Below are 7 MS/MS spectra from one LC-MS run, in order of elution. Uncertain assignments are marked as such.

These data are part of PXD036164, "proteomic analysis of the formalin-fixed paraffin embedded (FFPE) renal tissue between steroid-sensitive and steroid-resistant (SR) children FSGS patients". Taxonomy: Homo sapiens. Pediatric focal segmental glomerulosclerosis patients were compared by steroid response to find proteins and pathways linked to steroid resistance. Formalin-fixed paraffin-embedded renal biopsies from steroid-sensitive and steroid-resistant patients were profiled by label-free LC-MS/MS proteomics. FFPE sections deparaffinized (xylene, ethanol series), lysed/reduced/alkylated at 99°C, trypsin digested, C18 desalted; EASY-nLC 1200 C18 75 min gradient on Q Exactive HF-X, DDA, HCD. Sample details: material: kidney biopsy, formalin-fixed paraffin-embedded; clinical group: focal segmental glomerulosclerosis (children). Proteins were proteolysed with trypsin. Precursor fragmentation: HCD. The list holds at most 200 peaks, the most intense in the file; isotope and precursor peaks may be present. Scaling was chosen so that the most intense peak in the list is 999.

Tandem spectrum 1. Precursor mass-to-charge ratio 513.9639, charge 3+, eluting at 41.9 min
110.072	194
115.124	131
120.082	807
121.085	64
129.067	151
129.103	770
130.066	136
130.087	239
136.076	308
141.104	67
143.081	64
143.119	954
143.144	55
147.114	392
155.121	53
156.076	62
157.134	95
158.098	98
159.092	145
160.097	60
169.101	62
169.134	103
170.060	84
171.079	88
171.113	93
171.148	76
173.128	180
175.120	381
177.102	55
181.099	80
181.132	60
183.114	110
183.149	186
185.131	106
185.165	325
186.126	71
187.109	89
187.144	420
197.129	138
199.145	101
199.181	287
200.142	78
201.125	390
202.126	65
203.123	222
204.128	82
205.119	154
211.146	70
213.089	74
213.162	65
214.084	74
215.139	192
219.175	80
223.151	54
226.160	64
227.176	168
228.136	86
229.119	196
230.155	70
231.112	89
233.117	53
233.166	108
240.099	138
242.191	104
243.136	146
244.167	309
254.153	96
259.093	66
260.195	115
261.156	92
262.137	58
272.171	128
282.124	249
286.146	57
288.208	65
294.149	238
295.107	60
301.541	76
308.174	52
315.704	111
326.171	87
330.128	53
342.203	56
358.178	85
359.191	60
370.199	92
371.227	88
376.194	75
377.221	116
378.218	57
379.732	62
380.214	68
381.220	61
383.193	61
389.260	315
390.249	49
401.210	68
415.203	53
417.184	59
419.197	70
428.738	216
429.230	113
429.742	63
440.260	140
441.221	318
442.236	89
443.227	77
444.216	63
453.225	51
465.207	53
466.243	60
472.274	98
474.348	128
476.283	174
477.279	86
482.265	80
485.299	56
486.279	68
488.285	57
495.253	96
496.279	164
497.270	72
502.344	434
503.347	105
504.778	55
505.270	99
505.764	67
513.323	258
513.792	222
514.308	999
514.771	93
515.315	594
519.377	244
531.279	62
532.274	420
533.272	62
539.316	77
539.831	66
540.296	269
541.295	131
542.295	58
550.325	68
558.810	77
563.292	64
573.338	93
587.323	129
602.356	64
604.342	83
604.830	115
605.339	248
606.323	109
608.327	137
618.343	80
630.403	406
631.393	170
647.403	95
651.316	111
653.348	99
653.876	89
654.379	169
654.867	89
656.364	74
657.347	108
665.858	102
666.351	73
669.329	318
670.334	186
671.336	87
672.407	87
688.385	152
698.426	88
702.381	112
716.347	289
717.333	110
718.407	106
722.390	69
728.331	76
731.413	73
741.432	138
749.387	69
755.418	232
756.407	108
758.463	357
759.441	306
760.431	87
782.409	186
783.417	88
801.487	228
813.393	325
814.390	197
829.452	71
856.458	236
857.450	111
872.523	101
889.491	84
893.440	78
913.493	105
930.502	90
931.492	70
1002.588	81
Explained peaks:
147.11 y(1) +K
294.15 y(2) +M(ox)
441.22 y(3) +F
540.30 y(4) +V
669.33 y(5) +E
782.41 y(6) +L
242.19 b(2) +K(me)V
389.26 b(3) +F
502.34 b(4) +L
630.40 b(5) +Q
315.70 b(5) 2+
758.46 b(6) +Q
379.73 b(6) 2+
550.33 b(9) 2+ +LEV
129.10 y(1)-H2O
130.09 y(1)-NH3
377.22 y(3)-CH4SO
262.14 y(4)-NH3 2+
651.32 y(5)-H2O
326.17 y(5)-H2O 2+
383.19 y(6)-NH3 2+
893.44 y(7)-NH3
186.13 b(3)-H2O 2+
741.43 b(6)-NH3
371.23 b(6)-NH3 2+
688.39 b(11)-H2O 2+
115.12 a(1)
474.35 a(4)
342.20 internal LEV
120.08 F immonium
121.09 F immonium 13C
503.35 b(4) 13C
541.30 y(4) 13C
542.30 y(4) 13C2
670.33 y(5) 13C
671.34 y(5) 13C2
783.42 y(6) 13C
Candidates: {"K(me)VFLQQLEVFM(ox)K": "fairly confident"}
PTMs: methylation on K1 and oxidation on M11
Theoretical neutral mass: 1538.8531 Da
Mass error: +10.9 ppm
Intensity explained: 26%
Order not shown by the fragments: K1-V2

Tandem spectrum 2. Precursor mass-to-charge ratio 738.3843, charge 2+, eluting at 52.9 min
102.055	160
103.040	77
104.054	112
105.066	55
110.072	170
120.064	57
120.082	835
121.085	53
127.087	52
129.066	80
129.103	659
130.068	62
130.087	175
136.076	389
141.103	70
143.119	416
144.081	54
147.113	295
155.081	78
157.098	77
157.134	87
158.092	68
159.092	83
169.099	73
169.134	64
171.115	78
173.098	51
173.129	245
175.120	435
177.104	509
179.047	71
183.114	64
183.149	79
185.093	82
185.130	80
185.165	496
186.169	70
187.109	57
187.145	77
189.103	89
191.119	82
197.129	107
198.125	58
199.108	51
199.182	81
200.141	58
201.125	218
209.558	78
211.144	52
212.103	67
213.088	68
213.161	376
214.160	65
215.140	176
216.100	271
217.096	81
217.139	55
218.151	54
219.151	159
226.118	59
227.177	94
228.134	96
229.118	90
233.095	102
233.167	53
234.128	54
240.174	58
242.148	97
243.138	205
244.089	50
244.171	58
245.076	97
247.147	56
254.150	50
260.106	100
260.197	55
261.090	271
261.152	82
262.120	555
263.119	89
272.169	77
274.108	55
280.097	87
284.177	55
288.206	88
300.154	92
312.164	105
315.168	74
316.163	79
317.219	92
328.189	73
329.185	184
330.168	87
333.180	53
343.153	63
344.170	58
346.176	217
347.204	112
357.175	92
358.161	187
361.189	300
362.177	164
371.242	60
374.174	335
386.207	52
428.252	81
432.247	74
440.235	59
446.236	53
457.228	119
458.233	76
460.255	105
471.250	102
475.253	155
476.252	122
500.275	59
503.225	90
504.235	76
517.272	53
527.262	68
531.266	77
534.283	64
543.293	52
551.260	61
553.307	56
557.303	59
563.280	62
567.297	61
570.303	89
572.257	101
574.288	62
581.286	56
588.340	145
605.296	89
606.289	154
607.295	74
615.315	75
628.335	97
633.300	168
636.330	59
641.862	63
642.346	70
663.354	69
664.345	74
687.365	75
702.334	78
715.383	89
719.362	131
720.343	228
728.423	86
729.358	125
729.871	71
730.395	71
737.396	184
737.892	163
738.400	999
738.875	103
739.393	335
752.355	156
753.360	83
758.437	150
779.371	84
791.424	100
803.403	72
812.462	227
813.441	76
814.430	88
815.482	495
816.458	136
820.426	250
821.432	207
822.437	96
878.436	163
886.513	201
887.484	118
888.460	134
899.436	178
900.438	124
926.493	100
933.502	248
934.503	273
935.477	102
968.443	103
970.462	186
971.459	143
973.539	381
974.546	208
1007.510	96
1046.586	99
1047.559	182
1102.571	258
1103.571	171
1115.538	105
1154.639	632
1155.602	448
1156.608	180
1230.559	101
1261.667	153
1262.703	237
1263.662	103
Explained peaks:
175.12 y(1) +R
347.20 y(3) +TA
475.25 y(4) +Q
588.34 y(5) +I
815.48 y(8) +GGL
886.51 y(9) +A
973.54 y(10) +S
1102.57 y(11) +E
261.09 b(2) +(fo)-TM
374.17 b(3) +L
503.23 b(4) +E
158.09 y(1)-NH3
543.29 y(11)-NH3 2+
102.06 a(1)
233.10 a(2)
346.18 a(3)
729.87 parent-NH3 2+
104.05 M immonium
974.55 y(10) 13C
1103.57 y(11) 13C
Candidates: {"(fo)-TMLESAGGLIQTAR": "fairly confident"}
PTMs: formylation on the N-terminus
Theoretical neutral mass: 1474.7450 Da
Mass error: +6.1 ppm
Intensity explained: 15%
Order not shown by the fragments: T1-M2, G7-L9, T12-A13

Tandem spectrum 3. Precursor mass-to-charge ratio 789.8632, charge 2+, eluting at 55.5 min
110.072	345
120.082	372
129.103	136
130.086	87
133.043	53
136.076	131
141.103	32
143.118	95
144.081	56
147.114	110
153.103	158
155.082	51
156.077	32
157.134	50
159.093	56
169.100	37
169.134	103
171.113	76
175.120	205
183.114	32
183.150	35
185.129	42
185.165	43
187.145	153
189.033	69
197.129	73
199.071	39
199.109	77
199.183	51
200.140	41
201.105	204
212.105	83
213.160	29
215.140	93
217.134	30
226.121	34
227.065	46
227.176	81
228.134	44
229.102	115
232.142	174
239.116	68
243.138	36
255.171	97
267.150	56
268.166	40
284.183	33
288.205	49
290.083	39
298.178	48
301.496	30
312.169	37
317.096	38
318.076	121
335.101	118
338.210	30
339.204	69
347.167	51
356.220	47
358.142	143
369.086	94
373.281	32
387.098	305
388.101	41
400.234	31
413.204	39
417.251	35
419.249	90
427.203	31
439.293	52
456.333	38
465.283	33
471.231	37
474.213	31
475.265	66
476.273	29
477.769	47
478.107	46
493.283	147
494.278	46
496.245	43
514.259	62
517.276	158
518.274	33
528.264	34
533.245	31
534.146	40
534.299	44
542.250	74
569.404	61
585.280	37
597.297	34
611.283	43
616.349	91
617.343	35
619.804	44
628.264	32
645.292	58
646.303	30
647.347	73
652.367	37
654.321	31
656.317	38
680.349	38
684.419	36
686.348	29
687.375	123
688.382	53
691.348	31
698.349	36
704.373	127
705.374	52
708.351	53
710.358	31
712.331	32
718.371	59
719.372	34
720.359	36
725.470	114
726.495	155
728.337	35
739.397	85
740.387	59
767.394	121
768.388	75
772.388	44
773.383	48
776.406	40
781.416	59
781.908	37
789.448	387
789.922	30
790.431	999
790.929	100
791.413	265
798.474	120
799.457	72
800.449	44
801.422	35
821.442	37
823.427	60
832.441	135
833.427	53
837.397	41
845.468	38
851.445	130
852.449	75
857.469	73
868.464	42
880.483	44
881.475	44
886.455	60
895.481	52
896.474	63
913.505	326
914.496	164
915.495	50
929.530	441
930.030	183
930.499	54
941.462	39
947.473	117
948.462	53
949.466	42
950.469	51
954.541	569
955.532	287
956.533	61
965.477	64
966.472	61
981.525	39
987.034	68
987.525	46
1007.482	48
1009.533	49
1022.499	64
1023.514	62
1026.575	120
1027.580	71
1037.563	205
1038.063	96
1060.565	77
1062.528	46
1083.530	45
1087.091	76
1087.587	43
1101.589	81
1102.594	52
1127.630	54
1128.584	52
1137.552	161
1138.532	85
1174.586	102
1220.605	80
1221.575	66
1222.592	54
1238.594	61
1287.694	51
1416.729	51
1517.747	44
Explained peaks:
175.12 y(1) +R
232.14 y(2) +G
347.17 y(3) +D
517.28 y(5) +GL
616.35 y(6) +V
687.38 y(7) +A
954.54 y(10) +PGL
477.77 y(10) 2+
189.03 b(1) +(fo)-C(cam)
318.08 b(2) +E
478.11 b(3) +C(cam)
290.08 a(2)
120.08 F immonium
133.04 C(cam) immonium
688.38 y(7) 13C
Candidates: {"(fo)-C(cam)EC(cam)FPGLAVGLDGR": "fairly confident"}
PTMs: formylation on the N-terminus, carbamidomethylation on C1 and carbamidomethylation on C3
Theoretical neutral mass: 1577.6966 Da
Mass error: +9.6 ppm
Intensity explained: 13%
Order not shown by the fragments: P5-L7, G10-L11

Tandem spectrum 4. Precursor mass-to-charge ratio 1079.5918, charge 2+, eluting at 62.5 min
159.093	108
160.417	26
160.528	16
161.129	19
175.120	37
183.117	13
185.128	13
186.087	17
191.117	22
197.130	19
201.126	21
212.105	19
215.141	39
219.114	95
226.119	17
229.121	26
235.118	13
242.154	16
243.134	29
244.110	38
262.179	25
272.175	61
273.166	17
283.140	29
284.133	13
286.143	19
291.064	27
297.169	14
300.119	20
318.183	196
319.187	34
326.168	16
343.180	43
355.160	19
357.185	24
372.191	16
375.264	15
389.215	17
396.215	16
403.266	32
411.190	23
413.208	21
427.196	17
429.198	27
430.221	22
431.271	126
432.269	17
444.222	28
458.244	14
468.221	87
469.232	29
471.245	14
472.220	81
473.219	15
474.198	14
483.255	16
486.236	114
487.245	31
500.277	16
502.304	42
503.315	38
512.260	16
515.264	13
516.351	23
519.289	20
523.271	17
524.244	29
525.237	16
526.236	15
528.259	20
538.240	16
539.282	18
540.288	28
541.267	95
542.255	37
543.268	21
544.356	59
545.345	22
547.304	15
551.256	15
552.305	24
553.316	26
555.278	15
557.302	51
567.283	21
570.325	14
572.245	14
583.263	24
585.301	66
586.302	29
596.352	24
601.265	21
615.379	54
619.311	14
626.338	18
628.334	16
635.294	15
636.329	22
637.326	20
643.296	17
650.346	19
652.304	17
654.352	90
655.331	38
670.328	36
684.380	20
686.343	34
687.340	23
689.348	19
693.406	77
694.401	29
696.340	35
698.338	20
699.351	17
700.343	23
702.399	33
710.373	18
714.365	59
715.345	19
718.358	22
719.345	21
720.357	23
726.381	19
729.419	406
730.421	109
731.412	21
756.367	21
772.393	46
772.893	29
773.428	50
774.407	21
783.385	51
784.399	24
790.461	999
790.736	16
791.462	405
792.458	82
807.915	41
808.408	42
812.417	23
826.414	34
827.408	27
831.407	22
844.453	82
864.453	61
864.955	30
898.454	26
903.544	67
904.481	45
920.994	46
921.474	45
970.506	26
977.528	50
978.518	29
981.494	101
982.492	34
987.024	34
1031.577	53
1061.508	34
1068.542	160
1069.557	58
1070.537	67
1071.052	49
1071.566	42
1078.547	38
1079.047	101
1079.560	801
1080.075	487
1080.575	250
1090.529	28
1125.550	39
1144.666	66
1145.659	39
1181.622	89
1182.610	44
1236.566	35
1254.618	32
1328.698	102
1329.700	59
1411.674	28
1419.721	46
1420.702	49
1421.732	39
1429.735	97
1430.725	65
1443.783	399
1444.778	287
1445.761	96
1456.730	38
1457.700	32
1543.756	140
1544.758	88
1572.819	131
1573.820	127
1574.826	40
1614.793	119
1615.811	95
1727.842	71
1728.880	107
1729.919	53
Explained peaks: no assignments
Candidates: not identified

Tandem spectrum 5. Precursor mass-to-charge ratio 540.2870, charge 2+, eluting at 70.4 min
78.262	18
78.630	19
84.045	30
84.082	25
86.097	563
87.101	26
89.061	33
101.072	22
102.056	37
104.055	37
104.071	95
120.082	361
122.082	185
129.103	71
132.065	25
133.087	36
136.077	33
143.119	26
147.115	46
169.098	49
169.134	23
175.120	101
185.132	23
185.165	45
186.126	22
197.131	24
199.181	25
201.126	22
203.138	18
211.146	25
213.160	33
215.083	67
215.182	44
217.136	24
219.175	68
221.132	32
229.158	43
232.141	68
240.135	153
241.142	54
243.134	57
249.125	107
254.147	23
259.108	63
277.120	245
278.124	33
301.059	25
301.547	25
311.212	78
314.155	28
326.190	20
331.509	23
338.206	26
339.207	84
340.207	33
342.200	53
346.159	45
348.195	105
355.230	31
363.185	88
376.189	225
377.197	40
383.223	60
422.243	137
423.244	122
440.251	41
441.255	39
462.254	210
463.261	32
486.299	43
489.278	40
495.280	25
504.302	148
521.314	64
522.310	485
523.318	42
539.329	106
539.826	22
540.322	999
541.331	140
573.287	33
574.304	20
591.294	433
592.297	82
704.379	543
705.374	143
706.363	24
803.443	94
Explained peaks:
175.12 y(1) +R
232.14 y(2) +G
363.19 y(3) +M
462.25 y(4) +V
591.29 y(5) +E
704.38 y(6) +L
803.44 y(7) +V
277.12 b(2) +(fo)-TF
376.19 b(3) +V
489.28 b(4) +L
346.16 y(3)-NH3
573.29 y(5)-H2O
259.11 b(2)-H2O
102.06 a(1)
249.13 a(2)
348.20 a(3)
185.17 internal VL-CO
213.16 internal VL
243.13 internal LE
84.05 E-H2O immonium
86.10 L/I immonium
104.06 M immonium
120.08 F immonium
87.10 L/I immonium 13C
278.12 b(2) 13C
463.26 y(4) 13C
592.30 y(5) 13C
Candidates: {"(fo)-TFVLEVMGR": "fairly confident"}
PTMs: formylation on the N-terminus
Theoretical neutral mass: 1078.5481 Da
Mass error: +10.5 ppm
Intensity explained: 45%
Order not shown by the fragments: T1-F2

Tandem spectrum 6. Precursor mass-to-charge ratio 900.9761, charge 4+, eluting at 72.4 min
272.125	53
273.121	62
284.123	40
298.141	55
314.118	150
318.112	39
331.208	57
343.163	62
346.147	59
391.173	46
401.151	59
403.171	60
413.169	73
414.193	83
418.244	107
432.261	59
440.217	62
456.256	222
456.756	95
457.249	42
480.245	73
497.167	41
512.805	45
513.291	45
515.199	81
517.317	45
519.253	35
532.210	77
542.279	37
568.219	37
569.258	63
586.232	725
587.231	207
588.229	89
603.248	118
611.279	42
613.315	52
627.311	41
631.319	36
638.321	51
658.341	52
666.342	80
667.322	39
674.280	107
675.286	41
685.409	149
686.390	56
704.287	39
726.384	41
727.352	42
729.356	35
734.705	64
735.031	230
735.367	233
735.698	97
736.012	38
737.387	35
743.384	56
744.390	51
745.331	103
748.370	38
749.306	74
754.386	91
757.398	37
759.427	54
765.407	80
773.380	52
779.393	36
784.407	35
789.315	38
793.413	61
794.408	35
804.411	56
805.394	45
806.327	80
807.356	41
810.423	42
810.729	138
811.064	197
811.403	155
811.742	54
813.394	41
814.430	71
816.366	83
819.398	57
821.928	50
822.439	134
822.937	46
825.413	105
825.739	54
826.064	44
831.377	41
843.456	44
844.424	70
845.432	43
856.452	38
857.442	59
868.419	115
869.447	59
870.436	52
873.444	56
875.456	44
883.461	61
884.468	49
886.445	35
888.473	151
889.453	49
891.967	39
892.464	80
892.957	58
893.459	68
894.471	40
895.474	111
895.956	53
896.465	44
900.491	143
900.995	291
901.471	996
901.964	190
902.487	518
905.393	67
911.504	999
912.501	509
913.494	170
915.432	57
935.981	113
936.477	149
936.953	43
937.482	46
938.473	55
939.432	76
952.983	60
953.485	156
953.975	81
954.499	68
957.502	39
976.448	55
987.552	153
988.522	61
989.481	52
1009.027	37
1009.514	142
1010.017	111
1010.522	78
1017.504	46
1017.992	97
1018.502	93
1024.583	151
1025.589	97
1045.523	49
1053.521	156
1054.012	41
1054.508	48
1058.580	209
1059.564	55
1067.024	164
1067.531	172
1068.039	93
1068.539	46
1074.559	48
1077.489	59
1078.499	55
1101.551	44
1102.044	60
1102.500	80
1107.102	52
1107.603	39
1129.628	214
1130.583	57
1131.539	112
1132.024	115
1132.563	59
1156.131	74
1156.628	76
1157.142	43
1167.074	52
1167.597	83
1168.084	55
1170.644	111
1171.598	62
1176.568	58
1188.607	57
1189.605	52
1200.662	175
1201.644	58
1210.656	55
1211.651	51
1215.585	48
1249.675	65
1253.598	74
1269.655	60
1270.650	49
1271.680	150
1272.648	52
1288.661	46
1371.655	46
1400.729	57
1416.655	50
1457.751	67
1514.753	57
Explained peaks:
432.26 y(3) +WVK
685.41 y(6) +GPV
814.43 y(7) +E
911.50 y(8) +P
456.26 y(8) 2+
1024.58 y(9) +L
512.81 y(9) 2+
1156.13 y(22) 2+
314.12 b(3) +C(pyrocam)VA
401.15 b(4) +S
515.20 b(5) +N
586.23 b(6) +A
749.31 b(7) +Y
806.33 b(8) +G
905.39 b(9) +V
568.22 b(6)-H2O
1371.66 b(14)-H2O
273.12 internal ASN
284.12 internal PEG
480.25 internal PEGPV
456.76 y(8) 2+ 13C
587.23 b(6) 13C
588.23 b(6) 13C2
912.50 y(8) 13C
1025.59 y(9) 13C
1156.63 y(22) 2+ 13C
Candidates: {"C(pyrocam)VASNAYGVAQSVVNLSVHGPPTVSVLPEGPVWVK": "tentative"}

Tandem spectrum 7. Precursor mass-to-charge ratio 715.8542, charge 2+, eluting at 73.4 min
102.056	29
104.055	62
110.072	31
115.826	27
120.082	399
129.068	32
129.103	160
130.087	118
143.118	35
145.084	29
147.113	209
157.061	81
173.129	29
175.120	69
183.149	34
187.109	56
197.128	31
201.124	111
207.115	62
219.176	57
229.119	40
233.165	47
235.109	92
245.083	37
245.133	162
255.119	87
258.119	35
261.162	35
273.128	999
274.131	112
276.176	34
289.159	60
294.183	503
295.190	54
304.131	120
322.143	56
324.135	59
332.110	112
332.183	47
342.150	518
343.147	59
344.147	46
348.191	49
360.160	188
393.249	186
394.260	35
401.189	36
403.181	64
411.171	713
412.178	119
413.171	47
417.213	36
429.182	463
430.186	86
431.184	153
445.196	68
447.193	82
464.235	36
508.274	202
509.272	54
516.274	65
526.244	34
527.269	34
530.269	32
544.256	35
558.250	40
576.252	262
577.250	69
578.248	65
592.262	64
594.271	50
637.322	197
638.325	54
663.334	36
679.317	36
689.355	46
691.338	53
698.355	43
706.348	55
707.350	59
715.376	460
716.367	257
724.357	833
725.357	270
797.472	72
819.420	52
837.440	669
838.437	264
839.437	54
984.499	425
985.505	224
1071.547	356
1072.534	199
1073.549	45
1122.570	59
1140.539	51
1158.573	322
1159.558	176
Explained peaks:
147.11 y(1) +K
294.18 y(2) +F
393.25 y(3) +V
508.27 y(4) +D
637.32 y(5) +E
724.36 y(6) +S
837.44 y(7) +L
984.50 y(8) +F
1071.55 y(9) +S
1158.57 y(10) +S
273.13 b(2) +(fo)-ML
360.16 b(3) +S
447.19 b(4) +S
707.35 b(6) +FL
129.10 y(1)-H2O
130.09 y(1)-NH3
706.35 y(6)-H2O
819.42 y(7)-H2O
527.27 y(9)-H2O 2+
255.12 b(2)-H2O
342.15 b(3)-H2O
429.18 b(4)-H2O
576.25 b(5)-H2O
245.13 a(2)
173.13 internal LS-CO
201.12 internal LS
207.12 internal SF-CO
233.17 internal FL-CO
235.11 internal SF
261.16 internal FL
304.13 internal SSF-H2O
322.14 internal SSF
332.11 internal SED
344.15 internal EDV
348.19 internal SFL
445.20 internal LSED
102.06 E immonium
104.06 M immonium
120.08 F immonium
274.13 b(2) 13C
430.19 b(4)-H2O 13C
509.27 y(4) 13C
638.33 y(5) 13C
725.36 y(6) 13C
838.44 y(7) 13C
839.44 y(7) 13C2
985.51 y(8) 13C
Candidates: {"(fo)-MLSSFLSEDVFK": "fairly confident"}
PTMs: formylation on the N-terminus
Theoretical neutral mass: 1429.6799 Da
Mass error: +9.7 ppm
Intensity explained: 70%
Order not shown by the fragments: M1-L2